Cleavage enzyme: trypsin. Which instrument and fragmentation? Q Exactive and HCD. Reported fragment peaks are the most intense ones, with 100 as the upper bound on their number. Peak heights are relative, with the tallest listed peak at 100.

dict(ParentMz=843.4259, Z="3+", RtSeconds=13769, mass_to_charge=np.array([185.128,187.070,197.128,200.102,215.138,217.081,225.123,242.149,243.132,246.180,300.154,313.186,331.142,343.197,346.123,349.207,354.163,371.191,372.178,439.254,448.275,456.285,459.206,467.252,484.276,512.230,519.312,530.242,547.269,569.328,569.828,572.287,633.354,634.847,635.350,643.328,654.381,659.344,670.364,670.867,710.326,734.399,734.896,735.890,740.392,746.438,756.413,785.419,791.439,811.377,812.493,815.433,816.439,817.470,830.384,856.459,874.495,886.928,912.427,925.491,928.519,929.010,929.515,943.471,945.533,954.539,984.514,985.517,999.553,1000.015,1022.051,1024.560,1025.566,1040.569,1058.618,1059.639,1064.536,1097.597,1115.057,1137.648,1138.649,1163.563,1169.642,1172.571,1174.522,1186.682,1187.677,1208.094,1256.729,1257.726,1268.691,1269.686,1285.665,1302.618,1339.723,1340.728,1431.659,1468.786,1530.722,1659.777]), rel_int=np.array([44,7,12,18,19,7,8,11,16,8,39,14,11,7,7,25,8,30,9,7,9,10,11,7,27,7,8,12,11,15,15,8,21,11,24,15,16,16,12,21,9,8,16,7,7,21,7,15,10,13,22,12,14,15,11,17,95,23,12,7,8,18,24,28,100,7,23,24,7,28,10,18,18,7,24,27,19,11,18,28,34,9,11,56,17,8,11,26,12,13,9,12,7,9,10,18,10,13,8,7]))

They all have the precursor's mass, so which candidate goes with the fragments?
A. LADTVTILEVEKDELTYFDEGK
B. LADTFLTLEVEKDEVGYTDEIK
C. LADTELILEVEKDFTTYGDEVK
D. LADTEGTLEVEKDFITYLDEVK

C: LADTELILEVEKDFTTYGDEVK. Count of matched b and y ions: 6 for A, 6 for B, 24 for C and 9 for D.

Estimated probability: 0.99
Labelled peaks: 185.128: b2 | 246.180: y2 | 300.154: b3 | 346.123: int(DTE) | 459.206: int(DTEL) | 512.230: b5-H2O | 530.242: b5 | 547.269: y5 | 643.328: b6 | 710.326: y6 | 756.413: b7 | 811.377: y7 | 830.384: y14^2 | 886.928: y15^2 | 912.427: y8 | 943.471: y16^2 | 1000.015: y17^2 | 1064.536: y18^2 | 1097.597: b10 | 1115.057: y19^2 | 1163.563: y20-H2O^2 | 1172.571: y20^2 | 1174.522: y10 | 1208.094: y21^2 | 1302.618: y11 | 1431.659: y12 | 1530.722: y13 | 1659.777: y14
Probable second peptide in the scan: AIGELPSKEVLMAQIAGAINAVTTK, 3+, precursor 842.47. Ions: 242.149: b3 | 349.207: y3 | 371.191: b4 | 448.275: y4 | 484.276: b5 | 519.312: y5 | 633.354: y6 | 746.438: y7 | 817.470: y8 | 874.495: y9 | 925.491: b9 | 945.533: y10 | 1024.560: b10 | 1058.618: y11 | 1137.648: b11 | 1186.682: y12 | 1268.691: b12 | 1339.723: b13